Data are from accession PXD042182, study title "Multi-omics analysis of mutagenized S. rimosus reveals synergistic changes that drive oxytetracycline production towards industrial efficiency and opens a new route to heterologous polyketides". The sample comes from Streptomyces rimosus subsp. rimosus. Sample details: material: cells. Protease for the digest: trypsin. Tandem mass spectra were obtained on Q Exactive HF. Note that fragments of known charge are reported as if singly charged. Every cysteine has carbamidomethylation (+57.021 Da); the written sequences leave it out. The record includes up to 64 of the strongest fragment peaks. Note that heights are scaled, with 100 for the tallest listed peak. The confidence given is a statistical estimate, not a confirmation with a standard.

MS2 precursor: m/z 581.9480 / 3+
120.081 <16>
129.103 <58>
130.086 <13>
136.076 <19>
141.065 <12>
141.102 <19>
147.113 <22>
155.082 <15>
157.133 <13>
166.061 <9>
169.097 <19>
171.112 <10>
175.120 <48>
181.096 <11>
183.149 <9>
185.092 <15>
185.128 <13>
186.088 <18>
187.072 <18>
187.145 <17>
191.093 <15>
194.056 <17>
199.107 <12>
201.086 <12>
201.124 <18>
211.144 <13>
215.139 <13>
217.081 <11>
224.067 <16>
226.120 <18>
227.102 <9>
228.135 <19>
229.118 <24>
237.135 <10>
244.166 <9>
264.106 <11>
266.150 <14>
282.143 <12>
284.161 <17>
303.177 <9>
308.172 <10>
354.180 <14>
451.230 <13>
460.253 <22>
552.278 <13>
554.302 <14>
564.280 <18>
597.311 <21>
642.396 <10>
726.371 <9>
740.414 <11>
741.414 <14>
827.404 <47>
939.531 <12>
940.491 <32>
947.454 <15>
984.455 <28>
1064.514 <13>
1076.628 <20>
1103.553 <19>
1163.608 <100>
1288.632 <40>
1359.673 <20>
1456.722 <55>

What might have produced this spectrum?
1. ADTPAGQYLTEHGVER: 99%

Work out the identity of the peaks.
mz,ion
136.076,immonium Y
175.120,y1
187.072,b2
226.120,internal PAG
354.180,internal PAGQ
460.253,y4
552.278,y9 2+
597.311,y5
827.404,y7
940.491,y8
1103.553,y9
1288.632,y11
1359.673,y12
1456.722,y13

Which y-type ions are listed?
y1, y4, y5, y7, y8, y9, y11, y12 and y13.

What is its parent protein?
Aconitate hydratase (acnA, A0ABY3YWV9), residues 698 to 713.

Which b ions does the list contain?
b2.